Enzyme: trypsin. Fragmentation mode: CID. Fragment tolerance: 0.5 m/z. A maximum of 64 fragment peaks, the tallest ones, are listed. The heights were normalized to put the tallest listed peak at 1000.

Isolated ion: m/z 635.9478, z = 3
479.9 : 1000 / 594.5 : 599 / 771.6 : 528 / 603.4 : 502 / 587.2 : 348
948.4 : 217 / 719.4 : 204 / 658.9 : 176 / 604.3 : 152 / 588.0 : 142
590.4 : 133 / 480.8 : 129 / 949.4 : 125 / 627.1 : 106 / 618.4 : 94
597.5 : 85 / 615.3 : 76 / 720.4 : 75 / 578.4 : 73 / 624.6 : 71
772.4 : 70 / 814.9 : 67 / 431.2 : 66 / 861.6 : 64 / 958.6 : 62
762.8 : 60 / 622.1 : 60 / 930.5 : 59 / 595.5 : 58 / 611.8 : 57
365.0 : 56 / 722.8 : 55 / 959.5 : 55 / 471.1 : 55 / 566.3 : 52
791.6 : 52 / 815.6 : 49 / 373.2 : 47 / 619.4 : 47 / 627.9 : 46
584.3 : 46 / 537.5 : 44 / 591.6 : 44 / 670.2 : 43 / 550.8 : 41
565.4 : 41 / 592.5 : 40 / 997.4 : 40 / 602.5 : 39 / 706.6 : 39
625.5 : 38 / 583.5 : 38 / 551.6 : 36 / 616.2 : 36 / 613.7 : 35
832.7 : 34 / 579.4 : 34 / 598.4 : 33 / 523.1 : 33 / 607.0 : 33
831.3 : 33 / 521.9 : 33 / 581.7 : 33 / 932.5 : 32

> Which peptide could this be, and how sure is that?
GGYSPQEGGDPPT[Phospho]PEPLK
Reliability: secure
Other contenders: none close

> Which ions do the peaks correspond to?
y8++ 479.9
y9++ 537.5
y5-H2O+ 565.4
y5+ 583.5
b6+ 590.4
b6+ iso1 591.6
y11++ 594.5
p-H3PO4+++ 603.4
y12++ 658.9
b7+ 719.4
b7+ iso1 720.4
y14++ 771.6
y7+ 861.6
b10-H2O+ 930.5
b10+ 948.4
b10+ iso1 949.4
y8+ 958.6